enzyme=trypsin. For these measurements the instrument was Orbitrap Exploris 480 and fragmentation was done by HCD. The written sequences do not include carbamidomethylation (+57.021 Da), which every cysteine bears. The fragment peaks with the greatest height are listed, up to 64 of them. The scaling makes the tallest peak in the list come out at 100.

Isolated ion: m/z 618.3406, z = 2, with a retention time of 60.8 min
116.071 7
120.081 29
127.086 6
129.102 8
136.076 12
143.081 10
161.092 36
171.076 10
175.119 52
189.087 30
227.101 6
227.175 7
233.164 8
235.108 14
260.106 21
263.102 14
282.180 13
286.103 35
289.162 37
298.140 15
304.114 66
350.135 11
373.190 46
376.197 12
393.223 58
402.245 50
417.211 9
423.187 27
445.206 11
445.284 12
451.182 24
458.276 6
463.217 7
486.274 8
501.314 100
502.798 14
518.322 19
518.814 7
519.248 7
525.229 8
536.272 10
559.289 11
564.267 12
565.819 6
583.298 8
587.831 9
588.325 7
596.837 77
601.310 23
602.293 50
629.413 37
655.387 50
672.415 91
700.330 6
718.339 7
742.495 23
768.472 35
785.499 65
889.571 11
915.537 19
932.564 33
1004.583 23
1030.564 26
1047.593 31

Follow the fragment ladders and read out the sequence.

The uncharged mass of the precursor at m/z 618.3406 (2+) is 1234.667 Da.

Here is the y series, read from the C-terminus and starting from water plus a proton (19.018):
y1 175.119: +156.101 = R
y2 289.162: +114.043 = N
y3 402.245: +113.083 = L/I
y4 501.314: +99.069 = V
y5 672.415: +171.101 = K(+43.01)
y6 785.499: +113.084 = L/I
y7 932.564: +147.065 = F
y8 1047.593: +115.029 = D
How far from the last y ion to MH+? 188.08 = a gap (could be G + M, or S + T, in either order)

The b ions, taken from the N-terminus, build up from a proton (1.007):
b2 189.087: +188.080 = a gap (could be G + M, or S + T, in either order)
b3 304.114: +115.027 = D
b4 451.182: +147.068 = F
b5 564.267: +113.085 = L/I

Combined: (188.080 Da)DFLK(carb)VLNR. These steps give only the mass of each gap. L is written for L/I.

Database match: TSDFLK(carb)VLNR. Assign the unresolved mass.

188.080 = TS (calculated 188.080)
The whole peptide comes to 1234.667 Da, against 1234.667 measured.

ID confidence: 90%
Matched peaks: 501.314 y4 | 672.415 y5 | 304.114 b3 | 785.499 y6 | 175.119 y1 | 655.387 y5-17 | 402.245 y3 | 289.162 y2 | 161.092 a2 | 768.472 y6-17 | 286.103 b3-18 | 932.564 y7 | 1047.593 y8 | 189.087 b2 | 120.081 F immonium | 423.187 a4 | 1030.564 y8-17 | 451.182 b4 | 915.537 y7-17 | 235.108 internal DF-28 | 263.102 internal DF | 564.267 b5 | 350.135 internal SDF | 536.272 a5 | 171.076 b2-18 | 463.217 internal SDFL | 718.339 b6-17 | 458.276 y7-17^2